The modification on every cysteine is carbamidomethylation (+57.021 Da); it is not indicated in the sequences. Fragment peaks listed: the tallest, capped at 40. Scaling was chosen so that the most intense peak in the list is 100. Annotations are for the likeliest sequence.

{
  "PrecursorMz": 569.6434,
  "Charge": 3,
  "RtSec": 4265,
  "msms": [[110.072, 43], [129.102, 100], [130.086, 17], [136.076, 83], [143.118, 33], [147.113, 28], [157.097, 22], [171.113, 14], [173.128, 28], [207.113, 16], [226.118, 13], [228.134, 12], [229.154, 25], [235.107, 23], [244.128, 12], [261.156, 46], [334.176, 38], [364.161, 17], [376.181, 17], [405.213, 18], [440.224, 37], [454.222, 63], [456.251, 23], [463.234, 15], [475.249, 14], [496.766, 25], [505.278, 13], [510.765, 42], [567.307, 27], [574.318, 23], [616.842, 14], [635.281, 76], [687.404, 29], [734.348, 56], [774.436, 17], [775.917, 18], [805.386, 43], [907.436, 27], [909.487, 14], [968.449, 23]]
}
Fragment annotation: 147.113 (y1) | 261.156 (y2) | 376.181 (y3) | 475.249 (y4) | 574.318 (y5) | 687.404 (y6) | 775.917 (y14++) | 157.097 (b2) | 228.134 (b3) | 907.436 (b9) | 454.222 (b9++) | 510.765 (b10++) | 567.307 (b11++) | 616.842 (b12++) | 130.086 (y1-NH3) | 244.128 (y2-NH3) | 129.102 (a2) | 143.118 (int. VA-CO) | 171.113 (int. VA) | 110.072 (imm H)
Top candidate: GVAVDRN(deam)GHIIVVDNK
Match confidence: 90%
Alternative assignments: -
Modified residues: deamidation on N7; Chemical formula: C73H123N23O24; Mass error: -1.6 ppm; Cleavages seen: 9 of 15; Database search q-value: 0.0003; Protein: Tripartite motif-containing protein 3 (TRIM3, O75382); Taxon: Homo sapiens

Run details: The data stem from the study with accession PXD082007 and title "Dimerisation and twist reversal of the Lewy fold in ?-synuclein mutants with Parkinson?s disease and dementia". Organism(s): Homo sapiens. Sample details: material: brain; extract: sarkosyl-insoluble fraction; method: label-free LC-MS/MS, Q Exactive Plus. Proteolytic enzyme: trypsin. Fragmented using HCD.